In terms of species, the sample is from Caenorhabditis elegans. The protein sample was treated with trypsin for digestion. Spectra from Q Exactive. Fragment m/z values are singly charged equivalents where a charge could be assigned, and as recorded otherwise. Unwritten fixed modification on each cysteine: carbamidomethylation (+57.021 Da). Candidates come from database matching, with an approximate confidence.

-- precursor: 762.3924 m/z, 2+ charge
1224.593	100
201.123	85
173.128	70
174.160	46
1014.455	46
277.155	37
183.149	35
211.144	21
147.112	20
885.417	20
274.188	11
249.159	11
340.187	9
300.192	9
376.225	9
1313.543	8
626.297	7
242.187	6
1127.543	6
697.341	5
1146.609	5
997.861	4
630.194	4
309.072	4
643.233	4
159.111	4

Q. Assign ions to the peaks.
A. 1224.593: y_11 | 201.123: b_2 | 173.128: a_2 | 1014.455: y_9 | 183.149: internal PL-CO | 211.144: internal PL | 147.112: y_1 | 885.417: y_8 | 340.187: internal PLE | 300.192: b_3 | 626.297: y_5 | 1127.543: y_10 | 697.341: y_6

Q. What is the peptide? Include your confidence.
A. {"TVVPLESTAAYNMK": "99%"}

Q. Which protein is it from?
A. Propionyl-CoA carboxylase beta chain, mitochondrial (pccb-1, Q20676), residues 300 to 313.

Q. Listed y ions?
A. y1, y5, y6, y8, y9, y10 and y11.